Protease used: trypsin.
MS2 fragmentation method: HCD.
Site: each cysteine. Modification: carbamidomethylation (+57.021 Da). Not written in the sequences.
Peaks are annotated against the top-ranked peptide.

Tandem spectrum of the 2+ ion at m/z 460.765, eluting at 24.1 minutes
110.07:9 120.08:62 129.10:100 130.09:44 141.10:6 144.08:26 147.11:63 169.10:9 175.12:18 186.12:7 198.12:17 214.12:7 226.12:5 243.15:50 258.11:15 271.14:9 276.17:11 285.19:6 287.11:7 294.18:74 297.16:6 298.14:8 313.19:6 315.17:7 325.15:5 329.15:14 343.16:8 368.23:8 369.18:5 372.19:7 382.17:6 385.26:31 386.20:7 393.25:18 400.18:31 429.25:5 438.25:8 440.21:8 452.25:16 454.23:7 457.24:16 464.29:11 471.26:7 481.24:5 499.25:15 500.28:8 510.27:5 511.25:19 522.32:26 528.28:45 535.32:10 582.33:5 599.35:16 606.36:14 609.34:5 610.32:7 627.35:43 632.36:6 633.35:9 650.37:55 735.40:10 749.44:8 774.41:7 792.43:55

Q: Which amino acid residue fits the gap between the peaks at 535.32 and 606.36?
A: The gap is 71.04, which matches alanine (A), residue mass 71.04.

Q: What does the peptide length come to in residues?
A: The peptide is 9 residues long.

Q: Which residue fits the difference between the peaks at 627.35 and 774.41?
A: Peak-to-peak difference 147.06; matches phenylalanine (F), residue mass 147.07.

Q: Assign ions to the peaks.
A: imm(F) = 120.08 | y1-H2O = 129.10 | y1-NH3 = 130.09 | y1 = 147.11 | b2-NH3 = 169.10 | b2 = 186.12 | internal AAA = 214.12 | internal GEA = 258.11 | y2-H2O = 276.17 | y2 = 294.18 | b3-H2O = 297.16 | b3-NH3 = 298.14 | internal AAAV = 313.19 | b3 = 315.17 | internal GEAA = 329.15 | internal EAAA = 343.16 | b4-NH3 = 369.18 | b4 = 386.20 | y3 = 393.25 | a5 = 429.25 | b5-NH3 = 440.21 | p-NH3^2+ = 452.25 | b5 = 457.24 | y4 = 464.29 | a6 = 500.28 | b6-H2O = 510.27 | b6-NH3 = 511.25 | b6 = 528.28 | y5 = 535.32 | a7 = 599.35 | y6 = 606.36 | b7-H2O = 609.34 | b7-NH3 = 610.32 | b7 = 627.35 | y7 = 735.40 | b8 = 774.41 | y8 = 792.43

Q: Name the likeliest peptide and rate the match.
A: KGEAAAVFK (confidence 0.99)

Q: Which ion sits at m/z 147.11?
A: The peak at m/z 147.11 is the ion y1, which here means the last residue (K), charge 1+.

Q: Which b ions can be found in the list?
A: b2, b3, b4, b5, b6, b7 and b8.

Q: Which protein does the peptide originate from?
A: BBSome complex member BBS7 (BBS7, Q8IWZ6), residues 51 to 59.

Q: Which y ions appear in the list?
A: y1, y2, y3, y4, y5, y6, y7 and y8.